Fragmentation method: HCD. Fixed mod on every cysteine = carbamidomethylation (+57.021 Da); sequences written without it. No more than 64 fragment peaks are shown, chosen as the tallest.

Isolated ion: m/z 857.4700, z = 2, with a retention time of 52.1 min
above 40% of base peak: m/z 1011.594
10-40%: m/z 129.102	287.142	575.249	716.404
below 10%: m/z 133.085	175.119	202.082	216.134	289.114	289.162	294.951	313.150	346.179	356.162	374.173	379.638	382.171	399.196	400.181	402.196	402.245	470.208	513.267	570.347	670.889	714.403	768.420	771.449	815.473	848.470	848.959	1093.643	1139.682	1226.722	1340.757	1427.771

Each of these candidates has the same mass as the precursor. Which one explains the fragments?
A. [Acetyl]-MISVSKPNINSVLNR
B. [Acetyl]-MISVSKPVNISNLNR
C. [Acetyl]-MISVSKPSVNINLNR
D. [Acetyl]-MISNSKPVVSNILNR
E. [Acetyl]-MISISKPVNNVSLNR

[Acetyl]-MISNSKPVVSNILNR, candidate D. Matched b and y ions by option: 10 for A, 10 for B, 9 for C, 15 for D and 9 for E.

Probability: 0.99
Fragment assignments: 175.12 y1; 289.16 y2; 402.25 y3; 716.40 y6; 815.47 y7; 1011.59 y9; 1139.68 y10; 570.35 y10++; 1226.72 y11; 1340.76 y12; 670.89 y12++; 714.40 y13++; 287.14 b2; 374.17 b3; 575.25 b5; 356.16 b3-H2O; 470.21 b4-H2O; 346.18 a3; 848.47 prec-H2O++; 848.96 prec-NH3++; 202.08 int. SN; 216.13 int. SK; 289.11 int. SNS; 402.20 int. ISNS